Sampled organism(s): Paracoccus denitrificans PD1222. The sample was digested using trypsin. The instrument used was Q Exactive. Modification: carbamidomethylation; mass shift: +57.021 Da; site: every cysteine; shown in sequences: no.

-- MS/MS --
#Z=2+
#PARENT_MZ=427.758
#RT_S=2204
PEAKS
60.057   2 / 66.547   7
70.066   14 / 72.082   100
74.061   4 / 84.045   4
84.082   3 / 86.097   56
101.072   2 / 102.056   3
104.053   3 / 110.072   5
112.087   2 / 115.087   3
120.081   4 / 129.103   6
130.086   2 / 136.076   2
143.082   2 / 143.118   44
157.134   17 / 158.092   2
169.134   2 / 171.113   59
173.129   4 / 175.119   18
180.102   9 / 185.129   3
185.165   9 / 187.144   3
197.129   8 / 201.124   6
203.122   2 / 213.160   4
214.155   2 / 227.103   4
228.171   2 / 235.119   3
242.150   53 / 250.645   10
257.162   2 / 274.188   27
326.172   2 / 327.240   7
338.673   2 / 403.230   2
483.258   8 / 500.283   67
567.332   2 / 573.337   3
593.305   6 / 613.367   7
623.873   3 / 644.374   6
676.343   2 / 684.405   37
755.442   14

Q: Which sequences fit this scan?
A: VAAIPEVR
ID confidence: almost certain
Runners-up: n/a

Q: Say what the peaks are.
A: 72.082 [imm(V)], 500.283 [y4], 171.113 [b2], 86.097 [imm(L/I)], 242.150 [b3], 143.118 [a2], 684.405 [y6], 274.188 [y2], 175.119 [y1], 157.134 [int. AI-28], 70.066 [imm(P)], 755.442 [y7], 250.645 [y4^2], 483.258 [y4-17], 613.367 [y5], 227.103 [int. PE], 84.045 [imm(E-18)], 102.056 [imm(E)], 185.129 [int. AI], 115.087 [int. AA-28], 257.162 [y2-17], 158.092 [y1-17], 326.172 [int. PEV], 112.087 [imm(R-17)], 403.230 [y3], 143.082 [int. AA], 214.155 [a3]

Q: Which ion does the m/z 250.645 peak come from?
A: It is y4^2 at m/z 250.645: the last 4 residues (PEVR), charge 2+.

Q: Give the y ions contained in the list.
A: y1, y2, y3, y4, y5, y6 and y7.

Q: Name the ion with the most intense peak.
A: m/z 72.082 represents imm(V), namely the immonium ion of valine.